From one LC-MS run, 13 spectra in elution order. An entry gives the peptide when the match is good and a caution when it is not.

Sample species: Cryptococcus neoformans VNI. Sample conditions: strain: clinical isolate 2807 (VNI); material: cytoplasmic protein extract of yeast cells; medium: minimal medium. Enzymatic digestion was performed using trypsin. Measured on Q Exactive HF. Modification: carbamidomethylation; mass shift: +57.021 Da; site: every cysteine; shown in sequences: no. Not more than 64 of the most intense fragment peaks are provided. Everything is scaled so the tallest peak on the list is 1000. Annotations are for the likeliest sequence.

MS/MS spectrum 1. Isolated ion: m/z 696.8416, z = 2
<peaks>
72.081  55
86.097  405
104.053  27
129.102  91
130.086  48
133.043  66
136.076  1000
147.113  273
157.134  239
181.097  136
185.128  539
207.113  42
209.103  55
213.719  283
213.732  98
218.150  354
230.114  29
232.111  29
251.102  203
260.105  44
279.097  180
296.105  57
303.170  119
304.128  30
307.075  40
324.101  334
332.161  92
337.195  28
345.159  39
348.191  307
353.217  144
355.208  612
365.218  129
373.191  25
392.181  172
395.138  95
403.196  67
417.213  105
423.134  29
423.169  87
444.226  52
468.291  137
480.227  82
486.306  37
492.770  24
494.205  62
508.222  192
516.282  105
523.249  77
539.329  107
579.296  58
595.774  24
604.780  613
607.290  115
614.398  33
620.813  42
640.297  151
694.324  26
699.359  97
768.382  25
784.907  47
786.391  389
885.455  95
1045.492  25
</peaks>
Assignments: 147.113 [y1], 218.150 [y2], 355.208 [y3], 468.291 [y4], 539.329 [y5], 699.359 [y6], 786.391 [y7], 885.455 [y8], 1045.492 [y9], 523.249 [y9^2], 604.780 [y10^2], 640.297 [y11^2], 185.128 [b2], 348.191 [b3], 508.222 [b4], 607.290 [b5], 694.324 [b6], 129.102 [y1-H2O], 130.086 [y1-NH3], 337.195 [y3-H2O], 768.382 [y7-H2O], 595.774 [y10-H2O^2], 157.134 [a2], 480.227 [a4], 579.296 [a5], 209.103 [HA internal], 232.111 [CV-CO internal], 260.105 [CV internal], 296.105 [YC-CO internal], 324.101 [YC internal], 345.159 [CAI internal], 395.138 [AYC internal], 423.169 [YCV internal], 494.205 [AYCV internal], 72.081 [immonium V], 86.097 [immonium L/I], 133.043 [immonium C(cam)], 136.076 [immonium Y]
Call: LAYCVSCAIHAK 99%
Mods: only the fixed ones; Formula: C60H97N17O17S2; Theoretical neutral mass: 1391.6690 Da; Explained intensity: 75%; Cleavages seen: 11 of 11; Organism: Cryptococcus neoformans; Observed mass: 1391.669 Da

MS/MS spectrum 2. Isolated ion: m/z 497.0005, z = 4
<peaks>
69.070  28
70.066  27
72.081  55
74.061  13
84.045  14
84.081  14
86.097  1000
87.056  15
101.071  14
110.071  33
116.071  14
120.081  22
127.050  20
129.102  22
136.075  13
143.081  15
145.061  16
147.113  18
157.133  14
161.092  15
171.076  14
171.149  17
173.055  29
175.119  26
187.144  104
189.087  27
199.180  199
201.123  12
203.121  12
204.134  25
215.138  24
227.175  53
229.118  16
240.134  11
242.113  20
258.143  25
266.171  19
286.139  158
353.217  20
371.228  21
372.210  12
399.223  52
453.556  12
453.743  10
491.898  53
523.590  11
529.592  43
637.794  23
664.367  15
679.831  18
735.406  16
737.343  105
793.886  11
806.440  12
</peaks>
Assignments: 175.119 [y1], 266.171 [y4^2], 372.210 [y6^2], 453.743 [y7^2], 679.831 [y12^2], 453.556 [y12^3], 737.343 [y13^2], 491.898 [y13^3], 793.886 [y14^2], 529.592 [y14^3], 173.055 [b2], 286.139 [b3], 399.223 [b4], 145.061 [a2], 258.143 [a3], 371.228 [a4], 199.180 [II-CO internal], 201.123 [SI internal], 227.175 [II internal], 229.118 [DI internal], 70.066 [immonium P], 86.097 [immonium L/I], 87.056 [immonium N], 110.071 [immonium H], 136.075 [immonium Y]
Call: GDIIIDGGNSHYPDSIRR 99%
Mods: none; Formula: C84H133N27O29; Theoretical neutral mass: 1983.9763 Da; Explained intensity: 76%; Cleavages seen: 9 of 17; Organism: Cryptococcus neoformans; Observed mass: 1983.973 Da

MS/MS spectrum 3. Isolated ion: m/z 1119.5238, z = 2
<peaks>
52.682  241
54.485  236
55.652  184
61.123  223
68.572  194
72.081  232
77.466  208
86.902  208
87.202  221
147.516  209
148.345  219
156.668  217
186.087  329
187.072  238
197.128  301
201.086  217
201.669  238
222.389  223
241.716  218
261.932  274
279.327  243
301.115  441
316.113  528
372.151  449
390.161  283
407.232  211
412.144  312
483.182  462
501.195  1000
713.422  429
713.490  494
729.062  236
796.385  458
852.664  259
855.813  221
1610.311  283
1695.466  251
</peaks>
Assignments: 186.087 [b2], 301.115 [b3], 372.151 [b4], 501.195 [b5], 796.385 [b8], 483.182 [b5-H2O], 316.113 [DAE internal], 72.081 [immonium V]
Call: GQDAEPVVNVAPDWESYSFK 90%
Mods: none; Formula: C101H144N24O34; Theoretical neutral mass: 2237.0277 Da; Explained intensity: 35%; Cleavages seen: 5 of 19; Organism: Cryptococcus neoformans; Observed mass: 2237.033 Da

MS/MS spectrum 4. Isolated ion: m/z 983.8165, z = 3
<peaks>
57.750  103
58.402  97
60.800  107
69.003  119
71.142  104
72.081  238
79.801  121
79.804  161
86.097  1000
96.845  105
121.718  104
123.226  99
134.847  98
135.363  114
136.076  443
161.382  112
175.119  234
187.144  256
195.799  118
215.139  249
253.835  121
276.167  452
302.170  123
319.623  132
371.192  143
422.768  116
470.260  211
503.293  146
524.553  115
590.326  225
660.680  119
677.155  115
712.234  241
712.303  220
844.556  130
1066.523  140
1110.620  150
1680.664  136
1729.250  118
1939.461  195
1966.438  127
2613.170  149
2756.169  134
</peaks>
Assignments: 175.119 [y1], 276.167 [y2], 503.293 [y4], 590.326 [y5], 215.139 [b2], 302.170 [b3], 371.192 [b4-H2O], 470.260 [b5-H2O], 187.144 [a2], 72.081 [immonium V], 86.097 [immonium L/I], 136.076 [immonium Y]
Call: TLSSVTQTTVEVDSLYQGTDFSSNITR 90%
Mods: none; Formula: C125H201N33O49; Theoretical neutral mass: 2948.4251 Da; Explained intensity: 48%; Cleavages seen: 6 of 26; Organism: Cryptococcus neoformans; Observed mass: 2948.428 Da

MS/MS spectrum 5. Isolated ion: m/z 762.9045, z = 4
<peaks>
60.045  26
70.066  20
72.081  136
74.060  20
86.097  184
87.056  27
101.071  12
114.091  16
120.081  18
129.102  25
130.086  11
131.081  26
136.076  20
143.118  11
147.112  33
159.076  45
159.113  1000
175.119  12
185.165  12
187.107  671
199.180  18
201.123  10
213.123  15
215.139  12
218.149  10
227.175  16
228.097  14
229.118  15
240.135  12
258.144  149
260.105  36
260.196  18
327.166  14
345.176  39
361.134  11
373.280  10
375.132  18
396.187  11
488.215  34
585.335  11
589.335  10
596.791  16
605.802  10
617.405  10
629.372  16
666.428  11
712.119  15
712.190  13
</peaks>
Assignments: 175.119 [y1], 629.372 [y6], 589.335 [y11^2], 187.107 [b2], 258.144 [b3], 345.176 [b4], 240.135 [b3-H2O], 327.166 [b4-H2O], 60.045 [a1], 159.113 [a2], 131.081 [AS-CO internal], 159.076 [AS internal], 199.180 [LL-CO internal], 201.123 [TV internal], 215.139 [LT internal], 227.175 [LL internal], 229.118 [VE internal], 361.134 [ASSD internal], 72.081 [immonium V], 74.060 [immonium T], 86.097 [immonium L/I], 87.056 [immonium N], 101.071 [immonium Q], 136.076 [immonium Y]
Call: SVASSDQELTVEERNLLSVAYKNVIGAR 60% or other 40%
Observed mass: 3047.589 Da

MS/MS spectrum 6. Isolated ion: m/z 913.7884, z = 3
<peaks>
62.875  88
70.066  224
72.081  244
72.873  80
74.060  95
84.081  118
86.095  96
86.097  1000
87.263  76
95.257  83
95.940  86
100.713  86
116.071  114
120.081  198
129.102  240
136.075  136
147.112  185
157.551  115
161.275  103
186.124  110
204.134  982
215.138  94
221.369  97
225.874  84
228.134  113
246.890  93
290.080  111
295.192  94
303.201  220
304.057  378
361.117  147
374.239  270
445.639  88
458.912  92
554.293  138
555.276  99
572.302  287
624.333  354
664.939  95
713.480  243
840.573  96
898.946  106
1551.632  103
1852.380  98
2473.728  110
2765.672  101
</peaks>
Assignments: 147.112 [y1], 74.060 [y1^2], 204.134 [y2], 303.201 [y3], 374.239 [y4], 624.333 [y6], 572.302 [b6], 129.102 [y1-H2O], 186.124 [y2-H2O], 554.293 [b6-H2O], 555.276 [b6-NH3], 228.134 [NI internal], 290.080 [CE internal], 361.117 [CEA internal], 72.081 [immonium V], 84.081 [immonium K-NH3], 86.097 [immonium L/I], 136.075 [immonium Y]
Call: ISSVNALSAICEATGANIDEVSYAVGK 60% or other 40%
Observed mass: 2738.343 Da

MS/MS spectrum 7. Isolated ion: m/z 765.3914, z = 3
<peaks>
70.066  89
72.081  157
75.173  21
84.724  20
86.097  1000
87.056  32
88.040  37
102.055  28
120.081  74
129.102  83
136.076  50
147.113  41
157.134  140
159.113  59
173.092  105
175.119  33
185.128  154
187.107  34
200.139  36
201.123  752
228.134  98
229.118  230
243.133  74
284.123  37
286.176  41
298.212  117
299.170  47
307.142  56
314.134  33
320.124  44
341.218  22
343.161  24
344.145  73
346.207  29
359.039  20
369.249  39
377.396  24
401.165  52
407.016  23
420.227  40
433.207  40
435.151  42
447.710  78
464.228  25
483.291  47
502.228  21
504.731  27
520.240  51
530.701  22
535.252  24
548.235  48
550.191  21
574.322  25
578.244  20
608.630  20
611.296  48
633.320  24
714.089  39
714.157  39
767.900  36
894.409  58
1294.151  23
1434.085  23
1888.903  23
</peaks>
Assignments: 175.119 [y1], 464.228 [y4], 611.296 [y5], 894.409 [y8], 447.710 [y8^2], 504.731 [y9^2], 185.128 [b2], 298.212 [b3], 369.249 [b4], 483.291 [b5], 157.134 [a2], 200.139 [LN-CO internal], 228.134 [LN internal], 243.133 [EI internal], 284.123 [PAD internal], 299.170 [LAN internal], 320.124 [DFG internal], 341.218 [ILN internal], 578.244 [PSTYE internal], 70.066 [immonium P], 86.097 [immonium L/I], 87.056 [immonium N], 88.040 [immonium D], 102.055 [immonium E], 120.081 [immonium F], 136.076 [immonium Y]
Call: AILANPSTYEILNPADFGMTR 90%
Mods: none; Formula: C102H160N26O32S; Theoretical neutral mass: 2293.1413 Da; Explained intensity: 50%; Cleavages seen: 9 of 20; Organism: Cryptococcus neoformans; Observed mass: 2293.152 Da
Likely interfering peptide: DIDGFLVGGASLKPEFIDICK [z=3] - 147.113 [y1], 229.118 [b2], 307.142 [y2], 344.145 [b3], 401.165 [b4], 420.227 [y3], 535.252 [y4], 548.235 [b5]

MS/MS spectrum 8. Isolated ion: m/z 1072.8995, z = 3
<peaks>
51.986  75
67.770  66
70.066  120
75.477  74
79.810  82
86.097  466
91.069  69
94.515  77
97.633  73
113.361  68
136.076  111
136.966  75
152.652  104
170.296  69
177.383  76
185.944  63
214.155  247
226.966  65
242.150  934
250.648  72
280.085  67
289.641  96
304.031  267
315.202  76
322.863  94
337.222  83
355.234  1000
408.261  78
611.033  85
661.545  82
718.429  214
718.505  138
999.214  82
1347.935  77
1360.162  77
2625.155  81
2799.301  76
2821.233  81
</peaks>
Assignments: 242.150 [b2], 355.234 [b3], 337.222 [b3-H2O], 214.155 [a2], 70.066 [immonium P], 86.097 [immonium L/I], 136.076 [immonium Y]
Call: QLIPLMENVKPLPSIYYPDFIAANQADR 60% or other 40%
Observed mass: 3215.677 Da

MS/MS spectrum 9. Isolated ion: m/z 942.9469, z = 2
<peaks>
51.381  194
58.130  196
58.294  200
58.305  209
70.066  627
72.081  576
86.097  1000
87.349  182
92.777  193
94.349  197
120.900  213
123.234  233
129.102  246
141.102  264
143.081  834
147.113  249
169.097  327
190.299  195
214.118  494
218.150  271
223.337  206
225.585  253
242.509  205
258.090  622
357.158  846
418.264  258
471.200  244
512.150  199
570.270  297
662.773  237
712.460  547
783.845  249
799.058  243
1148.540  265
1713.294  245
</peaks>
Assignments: 147.113 [y1], 218.150 [y2], 418.264 [y4], 143.081 [b2], 214.118 [b3], 471.200 [b5], 570.270 [b6], 129.102 [y1-H2O], 141.102 [AP-CO internal], 169.097 [AP internal], 258.090 [PC internal], 357.158 [PCV internal], 70.066 [immonium P], 72.081 [immonium V], 86.097 [immonium L/I]
Call: AAAPCVMFFDELDSIAK 90%
Mods: only the fixed ones; Formula: C84H129N19O26S2; Theoretical neutral mass: 1883.8798 Da; Explained intensity: 61%; Cleavages seen: 7 of 16; Organism: Cryptococcus neoformans; Observed mass: 1883.879 Da

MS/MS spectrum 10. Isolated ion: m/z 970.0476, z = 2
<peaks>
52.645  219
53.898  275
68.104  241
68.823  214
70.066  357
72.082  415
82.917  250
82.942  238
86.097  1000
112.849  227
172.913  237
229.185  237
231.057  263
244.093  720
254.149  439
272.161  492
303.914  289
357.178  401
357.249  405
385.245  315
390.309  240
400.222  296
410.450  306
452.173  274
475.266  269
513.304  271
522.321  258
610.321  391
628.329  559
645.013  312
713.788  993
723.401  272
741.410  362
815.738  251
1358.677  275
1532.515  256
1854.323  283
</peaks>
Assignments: 475.266 [y4], 272.161 [b3], 385.245 [b4], 513.304 [b5], 628.329 [b6], 741.410 [b7], 254.149 [b3-H2O], 610.321 [b6-H2O], 723.401 [b7-H2O], 357.249 [a4], 357.178 [LQD internal], 400.222 [SALQ internal], 70.066 [immonium P], 86.097 [immonium L/I]
Call: ISALQDILPSLEIAAQTR 90%
Mods: none; Formula: C85H147N23O28; Theoretical neutral mass: 1938.0786 Da; Explained intensity: 44%; Cleavages seen: 6 of 17; Organism: Cryptococcus neoformans; Observed mass: 1938.081 Da

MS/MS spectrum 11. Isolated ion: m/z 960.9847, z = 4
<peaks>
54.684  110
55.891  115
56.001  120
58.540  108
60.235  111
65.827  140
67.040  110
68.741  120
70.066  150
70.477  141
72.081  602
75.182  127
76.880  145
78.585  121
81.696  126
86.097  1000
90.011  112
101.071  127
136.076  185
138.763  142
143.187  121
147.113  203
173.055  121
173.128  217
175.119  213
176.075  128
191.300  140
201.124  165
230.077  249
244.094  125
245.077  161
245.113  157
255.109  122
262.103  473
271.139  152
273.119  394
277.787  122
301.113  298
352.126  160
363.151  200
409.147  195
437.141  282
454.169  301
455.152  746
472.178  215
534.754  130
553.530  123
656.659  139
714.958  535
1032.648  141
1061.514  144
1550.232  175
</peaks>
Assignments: 175.119 [y1], 173.055 [b2], 230.077 [b3], 301.113 [b4], 472.178 [b6], 454.169 [b6-H2O], 455.152 [b6-NH3], 273.119 [a4], 244.094 [DGA internal], 70.066 [immonium P], 72.081 [immonium V], 86.097 [immonium L/I]
Call: GDGAGNPIESIHDVGAGGLSNALPELVHDSGLGAVFEIR 60% or other 40%
Observed mass: 3839.910 Da

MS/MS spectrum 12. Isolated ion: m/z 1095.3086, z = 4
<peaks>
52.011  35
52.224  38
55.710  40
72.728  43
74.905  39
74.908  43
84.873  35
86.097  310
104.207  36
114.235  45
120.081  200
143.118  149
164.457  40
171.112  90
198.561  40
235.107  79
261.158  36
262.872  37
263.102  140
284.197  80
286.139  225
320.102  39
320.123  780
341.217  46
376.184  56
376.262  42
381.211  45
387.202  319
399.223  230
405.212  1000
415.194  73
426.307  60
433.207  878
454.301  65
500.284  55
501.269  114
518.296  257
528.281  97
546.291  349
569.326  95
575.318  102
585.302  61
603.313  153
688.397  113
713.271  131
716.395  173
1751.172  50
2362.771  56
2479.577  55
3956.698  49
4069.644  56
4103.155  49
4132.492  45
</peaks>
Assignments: 263.102 [b2], 320.123 [b3], 433.207 [b4], 546.291 [b5], 603.313 [b6], 716.395 [b7], 415.194 [b4-H2O], 528.281 [b5-H2O], 585.302 [b6-H2O], 235.107 [a2], 405.212 [a4], 518.296 [a5], 575.318 [a6], 688.397 [a7], 143.118 [GI-CO internal], 171.112 [GI internal], 284.197 [GIL internal], 286.139 [DGI internal], 341.217 [GILG internal], 399.223 [DGIL internal], 86.097 [immonium L/I], 120.081 [immonium F]
Call: FDGILGLGYDTISVNHIVPPFYNMLNQHLLDEPVFSFR 60% or other 40%
Observed mass: 4377.205 Da

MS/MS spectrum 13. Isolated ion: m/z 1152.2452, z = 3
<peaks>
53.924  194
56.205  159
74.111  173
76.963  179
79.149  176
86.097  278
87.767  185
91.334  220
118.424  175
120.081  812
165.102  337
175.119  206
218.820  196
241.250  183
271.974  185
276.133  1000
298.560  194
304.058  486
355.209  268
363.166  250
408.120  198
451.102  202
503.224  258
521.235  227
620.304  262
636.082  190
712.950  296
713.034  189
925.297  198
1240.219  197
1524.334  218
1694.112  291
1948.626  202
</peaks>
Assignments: 355.209 [y3], 276.133 [b2], 363.166 [b3], 521.235 [b5], 620.304 [b6], 503.224 [b5-H2O], 86.097 [immonium L/I], 120.081 [immonium F]
Call: FQSSAVMALQEASEAYLVSLFEDTNLAAIHAK 60% or other 40%
Observed mass: 3453.714 Da